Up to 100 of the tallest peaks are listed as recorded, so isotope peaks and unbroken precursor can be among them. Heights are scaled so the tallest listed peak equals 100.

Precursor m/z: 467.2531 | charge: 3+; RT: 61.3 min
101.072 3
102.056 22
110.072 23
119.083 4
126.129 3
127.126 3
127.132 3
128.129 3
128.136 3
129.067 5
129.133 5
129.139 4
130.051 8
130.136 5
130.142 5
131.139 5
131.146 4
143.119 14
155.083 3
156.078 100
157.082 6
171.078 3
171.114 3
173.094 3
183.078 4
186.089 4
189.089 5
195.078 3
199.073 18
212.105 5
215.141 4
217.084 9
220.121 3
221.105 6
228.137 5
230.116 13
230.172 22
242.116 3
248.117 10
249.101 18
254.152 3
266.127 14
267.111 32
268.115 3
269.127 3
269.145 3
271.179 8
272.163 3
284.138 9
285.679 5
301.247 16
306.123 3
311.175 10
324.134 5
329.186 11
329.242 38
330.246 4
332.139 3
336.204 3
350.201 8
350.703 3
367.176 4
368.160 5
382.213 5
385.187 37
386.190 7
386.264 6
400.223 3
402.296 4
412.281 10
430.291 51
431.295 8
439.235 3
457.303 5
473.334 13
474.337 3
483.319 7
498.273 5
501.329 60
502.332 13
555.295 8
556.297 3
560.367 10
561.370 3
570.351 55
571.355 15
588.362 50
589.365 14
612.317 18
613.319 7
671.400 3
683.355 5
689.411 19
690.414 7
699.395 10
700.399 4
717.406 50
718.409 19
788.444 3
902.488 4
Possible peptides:
#1 (+229.16)-VTASEAGGITQH 99%
Elemental formula: C56[13C]4H99N16[15N]O21
Precursor error: +4.9 ppm
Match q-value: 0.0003
Specificity: one end was not made by the enzyme
Fragment assignments:
101.072 → imm(Q)
102.056 → imm(E)
110.072 → imm(H)
126.129 → reporter
127.126 → reporter
127.132 → reporter
128.129 → reporter
128.136 → reporter
129.067 → internal AG
129.133 → reporter
129.139 → reporter
130.136 → reporter
130.142 → reporter
131.139 → reporter
131.146 → reporter
143.119 → internal GI-CO
155.083 → internal TA-H2O
156.078 → y1
157.082 → y1 iso1
171.114 → internal GI
173.094 → internal TA
186.089 → internal AGG
189.089 → internal SE-CO
199.073 → internal SE-H2O
212.105 → internal TQ-H2O
215.141 → internal IT
217.084 → internal SE
228.137 → internal GGI
230.116 → internal TQ
230.172 → cleaved tag
254.152 → internal GIT-H2O
266.127 → y2-H2O
267.111 → y2-NH3
268.115 → y2-NH3 iso1
269.145 → y5-H2O++
272.163 → internal GIT
284.138 → y2
301.247 → a1
329.186 → internal GGIT
329.242 → b1
330.246 → b1 iso1
367.176 → y3-H2O
368.160 → y3-NH3
385.187 → y3
386.190 → y3 iso1
400.223 → internal GITQ
402.296 → a2
412.281 → b2-H2O
430.291 → b2
431.295 → b2 iso1
473.334 → a3
474.337 → a3 iso1
483.319 → b3-H2O
498.273 → y4
501.329 → b3
502.332 → b3 iso1
555.295 → y5
556.297 → y5 iso1
560.367 → a4
561.370 → a4 iso1
570.351 → b4-H2O
571.355 → b4-H2O iso1
588.362 → b4
589.365 → b4 iso1
612.317 → y6
613.319 → y6 iso1
683.355 → y7
689.411 → a5
690.414 → a5 iso1
699.395 → b5-H2O
700.399 → b5-H2O iso1
717.406 → b5
718.409 → b5 iso1
788.444 → b6
902.488 → b8

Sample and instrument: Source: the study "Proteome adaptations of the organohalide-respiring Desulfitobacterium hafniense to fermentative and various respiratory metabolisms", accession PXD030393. The sample is from Desulfitobacterium hafniense DCB-2. The sample: strain: DCB-2; material: cells; extract: OFF-Gel peptide fraction; fraction: 05. enzyme=trypsin. Spectra from Orbitrap Fusion Lumos, fragmentation method HCD.